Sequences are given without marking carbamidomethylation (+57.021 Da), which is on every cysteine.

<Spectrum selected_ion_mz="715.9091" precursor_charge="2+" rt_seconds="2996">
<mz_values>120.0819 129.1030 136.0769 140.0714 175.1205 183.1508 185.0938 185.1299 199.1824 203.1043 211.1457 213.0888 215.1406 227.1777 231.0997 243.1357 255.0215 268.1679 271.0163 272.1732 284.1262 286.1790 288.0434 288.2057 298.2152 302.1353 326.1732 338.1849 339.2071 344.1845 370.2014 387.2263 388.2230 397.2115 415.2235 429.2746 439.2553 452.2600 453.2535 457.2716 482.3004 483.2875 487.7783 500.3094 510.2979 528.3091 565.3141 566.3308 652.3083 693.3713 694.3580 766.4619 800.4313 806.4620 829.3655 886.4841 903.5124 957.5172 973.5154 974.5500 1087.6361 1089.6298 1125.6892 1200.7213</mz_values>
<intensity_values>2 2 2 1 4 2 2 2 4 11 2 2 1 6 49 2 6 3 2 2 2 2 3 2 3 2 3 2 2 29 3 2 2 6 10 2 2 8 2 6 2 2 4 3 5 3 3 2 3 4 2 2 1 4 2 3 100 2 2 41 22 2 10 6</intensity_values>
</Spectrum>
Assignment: TEILAPLQNIYR
Probability: 99%
Modified residues: none
Calculated monoisotopic mass: 1429.7929 Da
Precursor error: +7.5 ppm
Matched intensity: 81%
From protein: von Willebrand factor A domain-containing protein 5A (VWA5A, O00534)
Protein positions: 367-378
Protein's organism: Homo sapiens
Order not shown by the fragments: T1-E2, N9-I10
Fragment ions: imm Y (136.0769), y1 (175.1205), int. PL-CO (183.1508), int. LA (185.1299), int. IL-CO (199.1824), a2 (203.1043), int. PL (211.1457), b2-H2O (213.0888), int. EI-CO (215.1406), int. IL (227.1777), b2 (231.0997), int. EI (243.1357), int. ILA (298.2152), b3-H2O (326.1732), y2 (338.1849), int. PLQ (339.2071), b3 (344.1845), a4 (429.2746), b4-H2O (439.2553), y7^2+ (452.2600), b4 (457.2716), y8^2+ (487.7783), a5 (500.3094), b5-H2O (510.2979), b5 (528.3091), y4 (565.3141), int. PLQNI (566.3308), y5 (693.3713), y6 (806.4620), y7-NH3 (886.4841), y7 (903.5124), y8-NH3 (957.5172), y8 (974.5500), y9 (1087.6361), y10 (1200.7213)

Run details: This sample is of Homo sapiens origin. Fragmentation type: HCD.